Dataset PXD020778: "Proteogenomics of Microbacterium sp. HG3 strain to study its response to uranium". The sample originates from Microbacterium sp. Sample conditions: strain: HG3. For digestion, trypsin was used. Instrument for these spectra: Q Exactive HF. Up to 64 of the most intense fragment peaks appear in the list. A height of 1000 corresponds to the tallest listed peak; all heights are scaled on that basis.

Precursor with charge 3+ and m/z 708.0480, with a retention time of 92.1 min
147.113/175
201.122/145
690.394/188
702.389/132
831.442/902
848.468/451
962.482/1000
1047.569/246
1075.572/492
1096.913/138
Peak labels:
147.113 y1
690.394 y6
848.468 y8
1047.569 y10
702.389 b6
831.442 b7
962.482 b8
1075.572 b9
201.122 internal-TV
Possible identities:
  LRGFLDEMLAQGTTTVEIK (good, 90%)
Modifications: none | Monoisotopic mass: 2121.1140 Da | Precursor mass error: +3.9 ppm | Share of listed intensity explained: 96% | Bond coverage: 7 of 18 | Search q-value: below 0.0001 | Protein: Imidazolonepropionase (hutI, A0ACD4B7A1) | Location: 114-132